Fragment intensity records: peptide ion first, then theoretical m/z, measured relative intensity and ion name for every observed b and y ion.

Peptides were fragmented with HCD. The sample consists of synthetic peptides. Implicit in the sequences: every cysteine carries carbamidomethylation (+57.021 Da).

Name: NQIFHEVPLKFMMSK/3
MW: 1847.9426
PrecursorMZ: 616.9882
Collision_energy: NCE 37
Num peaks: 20
147.11 363 y1
234.14 463 y2
243.11 827 b2
356.19 265 b3
365.19 245 y3
385.19 62 b6++
386.20 48 y6++
491.27 263 y8++
496.23 295 y4
640.32 120 b5
643.29 602 y5
673.85 329 y11++
747.39 162 y12++
769.36 298 b6
771.39 427 y6
868.43 298 b7
884.47 182 y7
981.53 999 y8
1080.59 222 y9
1209.64 235 y10

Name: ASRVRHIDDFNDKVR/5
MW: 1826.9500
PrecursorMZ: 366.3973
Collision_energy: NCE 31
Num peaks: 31
137.60 4 y2++
158.09 81 b3++
159.08 26 b2
175.12 612 y1
201.64 56 y3++
236.47 137 b6+++
259.16 59 y4++
274.19 999 y2
285.68 333 b5++
312.51 249 b8+++
315.18 49 b3
316.18 112 y5++
350.85 220 b9+++
354.21 657 b6++
389.71 220 y6++
402.28 358 y3
410.75 76 b7++
414.25 16 b4
447.23 126 y7++
468.26 236 b8++
504.74 150 y8++
517.31 196 y4
525.78 980 b9++
561.28 11 y9++
570.35 252 b5
599.31 84 b10++
631.35 204 y5
656.33 34 b11++
778.42 40 y6
893.45 11 y7
1008.47 12 y8

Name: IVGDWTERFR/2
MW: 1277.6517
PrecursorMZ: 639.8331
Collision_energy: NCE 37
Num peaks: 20
175.12 278 y1
213.16 190 b2
270.18 26 b3
322.19 128 y2
354.69 28 y5++
385.21 52 b4
447.73 999 y6++
478.29 102 y3
505.25 57 y7++
533.76 158 y8++
583.29 310 y9++
607.33 29 y4
708.38 59 y5
801.38 10 b7
894.46 87 y6
957.48 49 b8
1009.48 52 y7
1066.51 151 y8
1104.55 25 b9
1165.57 31 y9

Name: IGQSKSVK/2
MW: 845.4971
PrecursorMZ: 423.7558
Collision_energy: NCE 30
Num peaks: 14
147.11 186 y1
171.11 135 b2
246.18 22 y2
299.17 32 b3
333.21 81 y3
338.70 56 y6++
367.21 396 y7++
461.31 43 y4
514.30 9 b5
548.34 246 y5
601.33 11 b6
676.40 134 y6
700.40 29 b7
733.42 999 y7

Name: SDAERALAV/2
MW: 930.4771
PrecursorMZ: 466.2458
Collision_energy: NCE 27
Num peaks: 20
118.09 496 y1
189.12 604 y2
203.07 398 b2
274.10 73 b3
280.13 8 b5++
302.21 15 y3
315.65 88 b6++
365.22 17 y7++
372.19 107 b7++
373.24 3 y4
403.15 11 b4
407.71 88 b8++
529.35 99 y5
559.25 84 b5
630.28 323 b6
658.39 226 y6
729.43 811 y7
743.37 999 b7
814.41 927 b8
844.45 111 y8

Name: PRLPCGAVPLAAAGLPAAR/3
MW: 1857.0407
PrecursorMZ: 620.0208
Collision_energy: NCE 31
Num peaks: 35
175.12 111 y1
207.63 53 y4++
246.16 10 y2
254.16 20 b2
264.17 14 y5++
312.67 16 b5++
317.19 16 y3
341.18 66 b6++
367.25 27 b3
376.70 243 b7++
414.25 621 y4
426.23 212 b8++
474.76 417 b9++
504.30 249 y11++
527.33 121 y5
531.30 190 b10++
553.84 14 y12++
566.82 281 b11++
584.35 989 y6
602.34 171 b12++
624.33 42 b5
637.86 44 b13++
655.39 657 y7
666.37 59 b14++
722.91 48 b15++
726.43 634 y8
752.39 451 b7
797.46 632 y9
851.46 999 b8
910.55 124 y10
1007.60 414 y11
1061.59 94 b10
1132.63 54 b11
1203.67 21 b12
1331.73 17 b14

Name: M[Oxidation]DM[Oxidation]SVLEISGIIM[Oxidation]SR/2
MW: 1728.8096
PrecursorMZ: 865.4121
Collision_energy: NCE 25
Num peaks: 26
175.12 43 y1
262.15 79 y2
263.07 101 b2
409.19 178 y3
410.11 296 b3
497.14 155 b4
522.27 300 y4
596.21 256 b5
635.35 64 y5
692.38 388 y6
709.29 172 b6
734.38 23 y13++
779.41 793 y7
838.33 197 b7
892.49 515 y8
951.42 168 b8
1021.53 617 y9
1038.45 70 b9
1095.47 38 b10
1134.62 999 y10
1208.55 62 b11
1233.69 125 y11
1320.72 185 y12
1467.75 34 y13
1468.67 13 b13
1582.78 11 y14

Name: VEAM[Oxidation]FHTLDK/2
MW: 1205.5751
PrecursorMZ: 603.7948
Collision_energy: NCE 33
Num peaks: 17
147.11 417 y1
229.12 999 b2
262.14 239 y2
300.16 194 b3
375.22 116 y3
476.27 104 y4
489.74 255 y8++
554.26 151 y9++
613.33 142 y5
731.32 51 b6
760.40 198 y6
832.37 125 b7
907.43 115 y7
945.45 54 b8
978.47 522 y8
1060.48 82 b9
1107.51 73 y9